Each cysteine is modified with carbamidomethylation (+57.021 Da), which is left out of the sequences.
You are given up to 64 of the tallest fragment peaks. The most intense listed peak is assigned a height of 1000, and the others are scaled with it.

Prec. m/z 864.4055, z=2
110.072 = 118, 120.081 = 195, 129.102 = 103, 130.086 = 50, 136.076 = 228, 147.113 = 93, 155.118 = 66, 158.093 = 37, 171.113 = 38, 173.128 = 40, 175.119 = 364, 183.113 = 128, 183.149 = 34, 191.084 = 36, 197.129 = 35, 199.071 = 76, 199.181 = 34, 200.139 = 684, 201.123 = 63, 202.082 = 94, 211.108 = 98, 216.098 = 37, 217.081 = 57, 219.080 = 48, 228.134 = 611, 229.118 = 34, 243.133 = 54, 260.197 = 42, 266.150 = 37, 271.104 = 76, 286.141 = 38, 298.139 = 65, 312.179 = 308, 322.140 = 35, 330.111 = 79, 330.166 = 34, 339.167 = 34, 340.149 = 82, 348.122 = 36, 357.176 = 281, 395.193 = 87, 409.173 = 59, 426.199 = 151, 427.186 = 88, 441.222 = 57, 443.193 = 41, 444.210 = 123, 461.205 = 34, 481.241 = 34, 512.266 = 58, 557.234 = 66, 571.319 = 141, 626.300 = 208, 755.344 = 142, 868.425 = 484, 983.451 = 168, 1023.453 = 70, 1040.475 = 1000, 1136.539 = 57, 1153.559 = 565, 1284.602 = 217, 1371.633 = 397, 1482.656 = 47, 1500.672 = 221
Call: NLESMLGDLENAEHR
Match confidence: near certain, 99%
Competing matches: none
PTMs: none; Molecular formula: C70H114N22O27S; Theoretical neutral mass: 1726.7944 Da; Mass error: +1.2 ppm; Matched intensity: 80%; Bond coverage: 12 of 14; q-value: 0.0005; Neutral mass: 1726.796 Da
Peaks accounted for:
mz,ion
1040.475,y9
200.139,a2
228.134,b2
1153.559,y10
868.425,y7
1371.633,y12
175.119,y1
312.179,y2
357.176,b3
1500.672,y13
1284.602,y11
626.300,y5
983.451,y8
426.199,b4-H2O
755.344,y6
444.210,b4
110.072,immonium H
211.108,b2-NH3
427.186,b4-NH3
340.149,b3-NH3
330.111,internal-ESM-H2O
199.071,internal-ES-H2O
1023.453,y9-NH3
557.234,b5-H2O
201.123,internal-DL-CO
441.222,y3
1136.539,y10-NH3
217.081,internal-ES
243.133,internal-LE
219.080,internal-SM
1482.656,y13-H2O
286.141,internal-LGD
171.113,internal-LG
158.093,y1-NH3
191.084,internal-SM-CO
348.122,internal-ESM
330.166,internal-LES
339.167,b3-H2O
229.118,internal-DL
461.205,internal-LESM

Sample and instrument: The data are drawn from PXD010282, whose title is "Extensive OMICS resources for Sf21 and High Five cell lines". Species in the dataset: Spodoptera frugiperda and Trichoplusia ni. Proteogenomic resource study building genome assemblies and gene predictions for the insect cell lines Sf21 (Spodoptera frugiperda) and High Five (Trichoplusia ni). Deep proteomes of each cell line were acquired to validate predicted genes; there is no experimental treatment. Recorded for this sample: strain: Sf21; material: cells; extract: tryptic peptides, high pH reversed-phase prefractionated; method: MaxQuant Andromeda peak list, HCD FTMS. Proteolysis: trypsin. These are deconvoluted peaks, so an ion of higher charge, the precursor included, can appear at its 1+ m/z.